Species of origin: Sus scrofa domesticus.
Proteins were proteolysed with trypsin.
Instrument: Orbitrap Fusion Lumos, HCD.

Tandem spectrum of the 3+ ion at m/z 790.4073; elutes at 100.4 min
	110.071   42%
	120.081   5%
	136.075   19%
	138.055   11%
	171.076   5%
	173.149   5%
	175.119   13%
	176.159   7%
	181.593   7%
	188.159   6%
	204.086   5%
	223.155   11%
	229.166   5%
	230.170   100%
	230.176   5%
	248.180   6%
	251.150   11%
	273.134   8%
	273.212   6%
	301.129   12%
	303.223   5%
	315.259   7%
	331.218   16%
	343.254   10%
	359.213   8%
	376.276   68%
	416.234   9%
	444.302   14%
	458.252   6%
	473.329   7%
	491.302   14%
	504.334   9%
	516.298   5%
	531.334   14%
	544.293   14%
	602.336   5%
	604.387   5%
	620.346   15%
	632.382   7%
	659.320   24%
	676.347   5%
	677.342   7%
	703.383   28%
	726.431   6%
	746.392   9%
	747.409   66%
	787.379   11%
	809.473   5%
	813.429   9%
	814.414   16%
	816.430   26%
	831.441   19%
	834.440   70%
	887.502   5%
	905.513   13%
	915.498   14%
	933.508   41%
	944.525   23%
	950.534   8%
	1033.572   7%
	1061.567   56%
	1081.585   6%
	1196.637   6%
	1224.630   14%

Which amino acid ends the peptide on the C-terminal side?
That is lysine (K).

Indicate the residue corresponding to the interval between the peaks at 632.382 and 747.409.
The gap equals 115.027 and corresponds to aspartate (D), which has a residue mass of 115.027.

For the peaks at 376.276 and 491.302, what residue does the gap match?
The peaks are 115.026 apart, matching aspartate (D) with residue mass 115.027.

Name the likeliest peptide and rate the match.
(+229.16)-TLSTDSVQYHLQM(+15.99)EDK(+229.16) (99%)

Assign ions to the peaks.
[(376.276, "y1"), (491.302, "y2"), (620.346, "y3"), (331.218, "b1"), (444.302, "b2"), (531.334, "b3"), (632.382, "b4"), (747.409, "b5"), (834.440, "b6"), (933.508, "b7"), (1061.567, "b8"), (1224.630, "b9"), (602.336, "y3-H2O"), (703.383, "y4-CH4SO"), (831.441, "y5-CH4SO"), (944.525, "y6-CH4SO"), (1081.585, "y7-CH4SO"), (816.430, "b6-H2O"), (915.498, "b7-H2O"), (303.223, "a1"), (604.387, "a4"), (905.513, "a7"), (1033.572, "a8"), (1196.637, "a9"), (223.155, "internal HL-CO"), (251.150, "internal HL"), (273.134, "internal YH-CO"), (301.129, "internal YH"), (110.071, "Imm-H"), (136.075, "Imm-Y"), (230.170, "tag ion")]
Likely also present: (+229.16)-EGQDQSQDM(+15.99)ELVETRPSGDGTFQK(+229.16), charge 4, m/z 789.88; its peaks: b2 416.234, y2 504.334, b3 544.293, b4 659.320, b5 787.379, y5 809.473